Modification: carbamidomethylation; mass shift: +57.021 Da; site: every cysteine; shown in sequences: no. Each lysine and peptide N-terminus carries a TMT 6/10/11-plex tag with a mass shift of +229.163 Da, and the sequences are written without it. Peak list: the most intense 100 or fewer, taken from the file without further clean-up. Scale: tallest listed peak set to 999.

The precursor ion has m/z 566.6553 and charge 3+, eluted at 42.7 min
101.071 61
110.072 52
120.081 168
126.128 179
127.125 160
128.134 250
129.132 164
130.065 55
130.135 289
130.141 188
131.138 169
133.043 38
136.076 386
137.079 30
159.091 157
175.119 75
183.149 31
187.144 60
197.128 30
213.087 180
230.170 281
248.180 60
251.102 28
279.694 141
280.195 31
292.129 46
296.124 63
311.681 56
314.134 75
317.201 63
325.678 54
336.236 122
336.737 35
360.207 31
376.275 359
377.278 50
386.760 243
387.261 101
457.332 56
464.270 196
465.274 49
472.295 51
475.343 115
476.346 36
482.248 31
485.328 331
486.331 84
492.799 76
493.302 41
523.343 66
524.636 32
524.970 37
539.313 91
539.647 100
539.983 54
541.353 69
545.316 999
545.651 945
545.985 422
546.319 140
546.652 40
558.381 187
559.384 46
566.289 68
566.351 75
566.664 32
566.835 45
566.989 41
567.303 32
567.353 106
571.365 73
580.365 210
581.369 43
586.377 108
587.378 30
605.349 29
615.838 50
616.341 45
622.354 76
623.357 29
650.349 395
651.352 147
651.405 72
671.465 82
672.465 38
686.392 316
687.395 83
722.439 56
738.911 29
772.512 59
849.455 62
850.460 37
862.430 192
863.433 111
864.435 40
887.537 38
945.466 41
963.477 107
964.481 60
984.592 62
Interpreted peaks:
| m/z | ion |
|---|---|
| 376.275 | y1 +K |
| 475.343 | y2 +V |
| 317.201 | b1 +S |
| 464.270 | b2 +F |
| 650.349 | b3 +W |
| 862.430 | b5 +PD |
| 963.477 | b6 +T |
| 457.332 | y2-H2O |
| 558.381 | y3-CH4SO |
| 605.349 | y3-NH3 |
| 671.465 | y4-CH4SO |
| 772.512 | y5-CH4SO |
| 887.537 | y6-CH4SO |
| 984.592 | y7-CH4SO |
| 945.466 | b6-H2O |
| 622.354 | a3 |
| 545.316 | precursor-CH4SO(3+) |
| 296.124 | internal PDT-H2O |
| 314.134 | internal PDT |
| 120.081 | immonium F |
| 159.091 | immonium W |
| 230.170 | cleaved tag |
| 126.128 | tag reporter |
| 127.125 | tag reporter |
| 128.134 | tag reporter |
| 129.132 | tag reporter |
| 130.135 | tag reporter |
| 130.141 | tag reporter |
| 131.138 | tag reporter |
| 377.278 | y1+i |
| 465.274 | b2+i |
| 476.346 | y2+i |
| 545.651 | precursor-CH4SO(3+)+i |
| 545.985 | precursor-CH4SO(3+)+2i |
| 546.319 | precursor-CH4SO(3+)+3i |
| 559.384 | y3-CH4SO+i |
| 623.357 | a3+i |
| 651.352 | b3+i |
| 672.465 | y4-CH4SO+i |
| 863.433 | b5+i |
| 864.435 | b5+2i |
| 964.481 | b6+i |
ID: SFWPDTIM[+15.9949]VK - 90%
Mods: oxidation on M8; Monoisotopic mass: 1696.9264 Da; Precursor mass error: +10.4 ppm; Cleavages seen: 7 of 9; Organism: Oceanidesulfovibrio marinus; Specificity: one end was not made by the enzyme

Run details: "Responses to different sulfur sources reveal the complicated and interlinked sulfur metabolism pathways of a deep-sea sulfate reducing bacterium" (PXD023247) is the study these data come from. Species of origin: Oceanidesulfovibrio marinus. The sample: run type: fraction series; strain: CS1; material: cells. Enzyme used for proteolysis: trypsin. The instrument was Q Exactive Plus, and the fragmentation method was HCD.